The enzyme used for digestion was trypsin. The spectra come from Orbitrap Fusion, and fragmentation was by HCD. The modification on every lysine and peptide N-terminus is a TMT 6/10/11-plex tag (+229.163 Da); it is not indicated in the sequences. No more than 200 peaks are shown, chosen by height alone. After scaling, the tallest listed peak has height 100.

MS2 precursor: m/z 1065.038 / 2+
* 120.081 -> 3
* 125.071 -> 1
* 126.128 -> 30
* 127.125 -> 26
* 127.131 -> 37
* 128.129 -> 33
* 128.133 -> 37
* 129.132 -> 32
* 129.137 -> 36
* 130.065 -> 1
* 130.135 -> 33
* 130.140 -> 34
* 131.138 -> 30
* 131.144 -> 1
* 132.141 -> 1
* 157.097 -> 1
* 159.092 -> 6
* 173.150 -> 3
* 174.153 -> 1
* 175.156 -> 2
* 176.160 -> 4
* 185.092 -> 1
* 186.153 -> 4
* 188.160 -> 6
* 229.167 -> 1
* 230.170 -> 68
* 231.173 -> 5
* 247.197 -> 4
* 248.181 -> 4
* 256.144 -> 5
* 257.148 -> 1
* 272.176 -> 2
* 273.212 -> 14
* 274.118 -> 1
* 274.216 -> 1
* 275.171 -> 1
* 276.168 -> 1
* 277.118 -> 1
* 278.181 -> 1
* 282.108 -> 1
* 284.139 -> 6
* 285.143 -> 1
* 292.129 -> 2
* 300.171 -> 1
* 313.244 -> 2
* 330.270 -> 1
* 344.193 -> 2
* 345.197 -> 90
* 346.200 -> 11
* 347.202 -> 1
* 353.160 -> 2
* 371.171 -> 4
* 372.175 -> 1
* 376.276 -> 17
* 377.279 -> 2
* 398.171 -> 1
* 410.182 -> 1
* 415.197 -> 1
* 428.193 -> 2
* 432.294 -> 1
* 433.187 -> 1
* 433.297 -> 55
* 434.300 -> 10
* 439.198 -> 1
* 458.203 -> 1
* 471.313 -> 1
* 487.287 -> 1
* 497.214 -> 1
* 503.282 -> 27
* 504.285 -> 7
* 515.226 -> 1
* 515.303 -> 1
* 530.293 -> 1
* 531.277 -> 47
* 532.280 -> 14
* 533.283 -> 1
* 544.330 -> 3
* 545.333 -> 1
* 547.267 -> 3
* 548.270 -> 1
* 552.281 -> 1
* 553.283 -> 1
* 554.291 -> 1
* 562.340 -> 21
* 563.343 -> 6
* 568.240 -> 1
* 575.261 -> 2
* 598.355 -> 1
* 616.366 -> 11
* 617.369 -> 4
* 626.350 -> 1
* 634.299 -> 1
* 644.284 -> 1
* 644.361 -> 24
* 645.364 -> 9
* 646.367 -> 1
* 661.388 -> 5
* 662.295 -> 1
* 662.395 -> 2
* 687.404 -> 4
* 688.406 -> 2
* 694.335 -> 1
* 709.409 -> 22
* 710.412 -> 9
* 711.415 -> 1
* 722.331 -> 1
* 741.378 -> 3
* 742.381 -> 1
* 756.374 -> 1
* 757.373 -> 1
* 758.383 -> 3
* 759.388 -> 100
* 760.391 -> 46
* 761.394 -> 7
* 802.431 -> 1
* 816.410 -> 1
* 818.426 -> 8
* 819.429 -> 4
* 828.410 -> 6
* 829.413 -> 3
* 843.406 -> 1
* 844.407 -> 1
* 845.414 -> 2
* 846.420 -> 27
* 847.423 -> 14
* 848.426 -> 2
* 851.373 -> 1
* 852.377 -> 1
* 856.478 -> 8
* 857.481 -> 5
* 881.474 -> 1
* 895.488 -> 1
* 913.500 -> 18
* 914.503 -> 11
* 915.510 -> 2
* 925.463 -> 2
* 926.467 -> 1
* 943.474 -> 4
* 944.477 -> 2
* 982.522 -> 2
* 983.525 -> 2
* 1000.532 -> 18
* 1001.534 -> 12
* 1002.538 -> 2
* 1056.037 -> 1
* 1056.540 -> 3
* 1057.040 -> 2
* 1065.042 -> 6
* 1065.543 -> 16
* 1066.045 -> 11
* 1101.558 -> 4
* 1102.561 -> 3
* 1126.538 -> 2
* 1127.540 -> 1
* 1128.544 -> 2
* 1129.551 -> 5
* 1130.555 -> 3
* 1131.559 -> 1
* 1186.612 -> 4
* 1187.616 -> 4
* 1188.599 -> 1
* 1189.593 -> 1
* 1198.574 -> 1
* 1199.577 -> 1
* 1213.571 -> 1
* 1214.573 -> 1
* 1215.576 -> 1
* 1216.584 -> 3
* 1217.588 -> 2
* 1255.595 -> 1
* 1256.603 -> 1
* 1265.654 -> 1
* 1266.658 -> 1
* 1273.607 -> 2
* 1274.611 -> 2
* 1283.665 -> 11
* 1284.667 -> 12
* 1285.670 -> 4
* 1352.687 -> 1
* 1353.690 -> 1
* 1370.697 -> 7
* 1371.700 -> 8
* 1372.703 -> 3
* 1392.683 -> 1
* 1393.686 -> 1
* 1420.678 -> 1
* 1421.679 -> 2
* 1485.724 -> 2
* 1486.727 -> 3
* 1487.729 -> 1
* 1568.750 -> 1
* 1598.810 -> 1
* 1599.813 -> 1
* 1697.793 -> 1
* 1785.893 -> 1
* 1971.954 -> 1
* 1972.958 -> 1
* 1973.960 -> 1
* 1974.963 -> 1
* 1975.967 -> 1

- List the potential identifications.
    DWLDSPWSGFFEGK: almost certain, 99%

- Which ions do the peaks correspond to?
  - 376.276: y1
- 433.297: y2
- 562.340: y3
- 709.409: y4
- 856.478: y5
- 913.500: y6
- 1000.532: y7
- 1186.612: y8
- 1283.665: y9
- 1370.697: y10
- 1485.724: y11
- 1598.810: y12
- 345.197: b1
- 531.277: b2
- 644.361: b3
- 759.388: b4
- 846.420: b5
- 943.474: b6
- 1129.551: b7
- 1216.584: b8
- 1273.607: b9
- 1420.678: b10
- 544.330: y3-H2O
- 895.488: y6-H2O
- 982.522: y7-H2O
- 1265.654: y9-H2O
- 1352.687: y10-H2O
- 626.350: b3-H2O
- 741.378: b4-H2O
- 828.410: b5-H2O
- 925.463: b6-H2O
- 1198.574: b8-H2O
- 1255.595: b9-H2O
- 503.282: a2
- 616.366: a3
- 818.426: a5
- 1101.558: a7
- 1392.683: a10
- 1056.037: parent-H2O 2+
- 1065.042: parent 2+
- 157.097: internal SP-CO
- 185.092: internal SP
- 256.144: internal PW-CO
- 272.176: internal WL-CO
- 274.118: internal WS
- 277.118: internal FE
- 284.139: internal PW
- 292.129: internal SGF
- 300.171: internal WL
- 353.160: internal SPW-H2O
- 371.171: internal SPW
- 415.197: internal WLD
- 428.193: internal PWSG
- 439.198: internal SGFF
- 458.203: internal SPWS
- 575.261: internal PWSGF
- 722.331: internal PWSGFF
- 120.081: F immonium
- 159.092: W immonium
- 230.170: cleaved tag
- 126.128: tag reporter
- 127.125: tag reporter
- 127.131: tag reporter
- 128.129: tag reporter
- 128.133: tag reporter
- 129.132: tag reporter
- 129.137: tag reporter
- 130.135: tag reporter
- 130.140: tag reporter
- 131.138: tag reporter
- 131.144: tag reporter
- 132.141: tag reporter 13C
- 231.173: cleaved tag 13C
- 257.148: internal PW-CO 13C
- 285.143: internal PW 13C
- 346.200: b1 13C
- 347.202: b1 13C2
- 372.175: internal SPW 13C
- 377.279: y1 13C
- 434.300: y2 13C
- 504.285: a2 13C
- 532.280: b2 13C
- 533.283: b2 13C2
- 545.333: y3-H2O 13C
- 563.343: y3 13C
- 617.369: a3 13C
- 645.364: b3 13C
- 646.367: b3 13C2
- 710.412: y4 13C
- 711.415: y4 13C2
- 742.381: b4-H2O 13C
- 760.391: b4 13C
- 761.394: b4 13C2
- 819.429: a5 13C
- 829.413: b5-H2O 13C
- 847.423: b5 13C
- 848.426: b5 13C2
- 857.481: y5 13C
- 914.503: y6 13C
- 915.510: y6 13C2
- 926.467: b6-H2O 13C
- 944.477: b6 13C
- 983.525: y7-H2O 13C
- 1001.534: y7 13C
- 1002.538: y7 13C2
- 1102.561: a7 13C
- 1130.555: b7 13C
- 1131.559: b7 13C2
- 1187.616: y8 13C
- 1199.577: b8-H2O 13C
- 1217.588: b8 13C
- 1256.603: b9-H2O 13C
- 1266.658: y9-H2O 13C
- 1274.611: b9 13C
- 1284.667: y9 13C
- 1285.670: y9 13C2
- 1353.690: y10-H2O 13C
- 1371.700: y10 13C
- 1372.703: y10 13C2
- 1393.686: a10 13C
- 1421.679: b10 13C
- 1486.727: y11 13C
- 1487.729: y11 13C2
- 1599.813: y12 13C

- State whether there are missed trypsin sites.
  Zero.

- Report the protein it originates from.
  2-oxoglutarate dehydrogenase, mitochondrial (Ogdh1, A8JNU6), residues 577 to 590.

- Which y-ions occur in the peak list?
  y1, y2, y3, y4, y5, y6, y7, y8, y9, y10, y11 and y12.